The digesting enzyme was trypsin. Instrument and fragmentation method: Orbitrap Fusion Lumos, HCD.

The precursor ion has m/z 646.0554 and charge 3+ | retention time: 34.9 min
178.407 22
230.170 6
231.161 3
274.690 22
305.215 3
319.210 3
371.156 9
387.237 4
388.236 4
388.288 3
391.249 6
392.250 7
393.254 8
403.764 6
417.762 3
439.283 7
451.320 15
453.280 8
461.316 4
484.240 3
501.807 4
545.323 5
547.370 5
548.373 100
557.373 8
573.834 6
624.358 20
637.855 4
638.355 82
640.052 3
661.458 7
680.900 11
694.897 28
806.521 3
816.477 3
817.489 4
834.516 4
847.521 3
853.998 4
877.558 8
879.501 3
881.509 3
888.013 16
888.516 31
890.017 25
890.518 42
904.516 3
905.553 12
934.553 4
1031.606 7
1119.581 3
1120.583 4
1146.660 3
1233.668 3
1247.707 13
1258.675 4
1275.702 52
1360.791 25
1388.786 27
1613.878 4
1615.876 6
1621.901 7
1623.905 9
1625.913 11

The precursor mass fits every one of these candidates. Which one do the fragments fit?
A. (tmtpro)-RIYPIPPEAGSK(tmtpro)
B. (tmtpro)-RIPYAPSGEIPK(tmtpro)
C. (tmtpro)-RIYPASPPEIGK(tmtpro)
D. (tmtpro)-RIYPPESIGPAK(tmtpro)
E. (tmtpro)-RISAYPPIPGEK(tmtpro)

Option B: (tmtpro)-RIPYAPSGEIPK(tmtpro).

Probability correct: 0.99
Matched peaks:
548.373: y2+
638.355: b9++
1275.702: b9+
694.897: b10++
1388.786: b10+
1360.791: a10+
274.690: y2++
624.358: y9-H2O++
451.320: y1+
1247.707: y9-H2O+
905.553: b5+
371.156: int(PSGE)
453.280: b5++
877.558: a5+
557.373: b2-NH3+
1031.606: y7+
661.458: y3+
573.834: b8++
545.323: b7++
817.489: b4-NH3+
501.807: b6++
834.516: b4+
387.237: y4-NH3++
1258.675: b9-NH3+
934.553: y6+
461.316: b1+
1146.660: b8+
417.762: b4++
847.521: y5+
305.215: cleaved tag
640.052: parent-H2O+++
484.240: int(PSGEI)
806.521: a4+
231.161: b1++